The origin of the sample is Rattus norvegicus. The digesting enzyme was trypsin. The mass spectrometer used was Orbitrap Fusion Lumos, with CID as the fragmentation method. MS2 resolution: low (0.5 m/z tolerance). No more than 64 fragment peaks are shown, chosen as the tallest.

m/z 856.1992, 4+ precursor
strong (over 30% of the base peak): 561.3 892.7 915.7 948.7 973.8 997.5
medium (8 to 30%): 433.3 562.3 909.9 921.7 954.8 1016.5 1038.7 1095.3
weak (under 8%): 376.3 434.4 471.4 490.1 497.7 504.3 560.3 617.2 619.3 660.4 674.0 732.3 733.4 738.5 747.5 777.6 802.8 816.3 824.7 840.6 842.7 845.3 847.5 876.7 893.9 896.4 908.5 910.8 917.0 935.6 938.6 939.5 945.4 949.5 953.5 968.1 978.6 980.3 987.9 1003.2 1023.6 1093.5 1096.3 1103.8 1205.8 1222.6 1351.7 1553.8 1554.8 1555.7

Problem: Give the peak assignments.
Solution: y_1+ = 376.3; y_2+ = 433.3; y_3+ = 504.3; y_4+ = 561.3; y_5+ = 660.4; y_6+ = 747.5; y_19++ = 1205.8; b_11++ = 738.5; b_14++ = 909.9; b_15++ = 938.6; b_16++ = 1003.2; b_20+++ = 892.7; b_21+++ = 921.7; b_22+++ = 954.8; b_24+++ = 997.5; b_25+++ = 1016.5; b_23+++ or y_15++ = 973.8; b_17++ or y_16++ = 1038.7; b_18++ or y_17++ = 1095.3; y_2+ isotope = 434.4; y_4+ isotope = 562.3

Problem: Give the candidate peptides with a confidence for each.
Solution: (tmt)-HIDC(cam)ASVYGNETEIGEALK(tmt)ESVGAGK(tmt)
ID confidence: confident, 99%

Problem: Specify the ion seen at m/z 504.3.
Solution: Ion: y_3+. m/z: 504.3. Corresponds to the last 3 residues (AGK), charge 1+.